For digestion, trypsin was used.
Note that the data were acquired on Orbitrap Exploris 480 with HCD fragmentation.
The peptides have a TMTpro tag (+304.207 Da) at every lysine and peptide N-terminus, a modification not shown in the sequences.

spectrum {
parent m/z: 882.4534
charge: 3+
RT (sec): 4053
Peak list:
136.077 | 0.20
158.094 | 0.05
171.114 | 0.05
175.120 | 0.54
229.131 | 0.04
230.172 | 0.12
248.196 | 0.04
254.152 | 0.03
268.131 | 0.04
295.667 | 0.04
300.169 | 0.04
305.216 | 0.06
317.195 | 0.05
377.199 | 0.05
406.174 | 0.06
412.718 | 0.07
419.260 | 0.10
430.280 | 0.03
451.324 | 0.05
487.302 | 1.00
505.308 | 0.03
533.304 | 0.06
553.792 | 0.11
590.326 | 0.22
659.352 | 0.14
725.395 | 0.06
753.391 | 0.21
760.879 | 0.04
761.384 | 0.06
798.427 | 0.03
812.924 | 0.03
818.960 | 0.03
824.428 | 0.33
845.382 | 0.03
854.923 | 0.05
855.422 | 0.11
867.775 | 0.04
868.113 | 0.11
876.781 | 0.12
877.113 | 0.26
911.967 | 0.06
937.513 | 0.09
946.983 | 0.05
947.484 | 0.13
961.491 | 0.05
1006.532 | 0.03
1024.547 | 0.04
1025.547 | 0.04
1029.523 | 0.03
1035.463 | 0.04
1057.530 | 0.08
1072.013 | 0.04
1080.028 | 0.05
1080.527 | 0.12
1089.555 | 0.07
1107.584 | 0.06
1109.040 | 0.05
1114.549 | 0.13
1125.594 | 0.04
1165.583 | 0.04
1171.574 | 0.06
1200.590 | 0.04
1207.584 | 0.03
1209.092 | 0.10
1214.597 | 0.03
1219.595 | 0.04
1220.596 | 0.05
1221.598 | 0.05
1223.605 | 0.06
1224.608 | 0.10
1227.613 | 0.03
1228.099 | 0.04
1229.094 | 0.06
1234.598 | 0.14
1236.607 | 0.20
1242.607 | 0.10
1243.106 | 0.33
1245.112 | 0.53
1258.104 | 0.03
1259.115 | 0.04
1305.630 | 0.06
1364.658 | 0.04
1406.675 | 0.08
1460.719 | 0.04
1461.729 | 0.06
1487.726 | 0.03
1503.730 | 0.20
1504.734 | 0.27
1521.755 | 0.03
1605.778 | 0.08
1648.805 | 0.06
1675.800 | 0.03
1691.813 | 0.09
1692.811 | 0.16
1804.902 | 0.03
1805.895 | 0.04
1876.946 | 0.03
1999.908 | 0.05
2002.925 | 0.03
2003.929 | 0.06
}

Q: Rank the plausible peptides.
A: NNGYAISTPTSEQYRGDGIAAR, secure, 99%

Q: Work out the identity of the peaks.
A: 175.120 = y1+ | 317.195 = y3+ | 430.280 = y4+ | 487.302 = y5+ | 659.352 = y7+ | 553.792 = y10++ | 760.879 = y14++ | 854.923 = y16++ | 946.983 = y18++ | 419.260 = b1+ | 533.304 = b2+ | 590.326 = b3+ | 753.391 = b4+ | 824.428 = b5+ | 937.513 = b6+ | 1024.547 = b7+ | 1125.594 = b8+ | 1080.028 = b17++ | 1200.590 = b20++ | 158.094 = y1-NH3+ | 229.131 = y2-NH3+ | 300.169 = y3-NH3+ | 798.427 = y8-NH3+ | 961.491 = y9-NH3+ | 1089.555 = y10-NH3+ | 1305.630 = y12-NH3+ | 1406.675 = y13-NH3+ | 1503.730 = y14-NH3+ | 1691.813 = y16-NH3+ | 1804.902 = y17-NH3+ | 1006.532 = b7-H2O+ | 1107.584 = b8-H2O+ | 1521.755 = b12-H2O+ | 1227.613 = b21-NH3++ | 505.308 = a2+ | 725.395 = a4+ | 876.781 = p-NH3+++ | 171.114 = int(GI) | 406.174 = int(NGYA) | 136.077 = immonium Y | 305.216 = whole tag | 761.384 = y14++ M+1 | 855.422 = y16++ M+1 | 877.113 = p-NH3+++ M+1 | 1025.547 = b7+ M+1 | 1080.527 = b17++ M+1 | 1504.734 = y14-NH3+ M+1 | 1692.811 = y16-NH3+ M+1 | 1805.895 = y17-NH3+ M+1